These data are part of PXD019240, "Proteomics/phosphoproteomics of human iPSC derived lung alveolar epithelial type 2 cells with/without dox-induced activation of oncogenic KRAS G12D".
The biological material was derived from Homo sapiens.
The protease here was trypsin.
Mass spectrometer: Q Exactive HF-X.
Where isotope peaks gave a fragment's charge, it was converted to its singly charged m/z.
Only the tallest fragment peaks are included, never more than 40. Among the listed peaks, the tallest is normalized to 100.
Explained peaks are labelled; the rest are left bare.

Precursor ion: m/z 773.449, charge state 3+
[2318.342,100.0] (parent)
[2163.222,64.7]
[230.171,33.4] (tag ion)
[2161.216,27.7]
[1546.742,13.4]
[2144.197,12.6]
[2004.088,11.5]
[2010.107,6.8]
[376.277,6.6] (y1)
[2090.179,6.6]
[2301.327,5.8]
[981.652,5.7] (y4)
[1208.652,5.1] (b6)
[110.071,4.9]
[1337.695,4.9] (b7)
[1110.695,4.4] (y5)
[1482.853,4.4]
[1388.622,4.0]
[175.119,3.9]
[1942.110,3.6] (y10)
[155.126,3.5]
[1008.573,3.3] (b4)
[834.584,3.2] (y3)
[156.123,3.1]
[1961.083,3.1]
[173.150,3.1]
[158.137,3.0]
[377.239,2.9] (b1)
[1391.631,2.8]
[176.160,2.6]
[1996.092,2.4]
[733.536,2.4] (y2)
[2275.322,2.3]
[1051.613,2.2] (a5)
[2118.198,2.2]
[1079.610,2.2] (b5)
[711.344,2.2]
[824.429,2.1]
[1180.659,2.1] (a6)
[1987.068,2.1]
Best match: (tmt)-FC(cam)K(tmt)NAEEFTK(tmt)K(tmt)
Probability: 90%
Calculated monoisotopic mass: 2317.3276 Da
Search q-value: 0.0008
Precursor neutral mass: 2317.325 Da
Residues the ladder does not order: C2-N4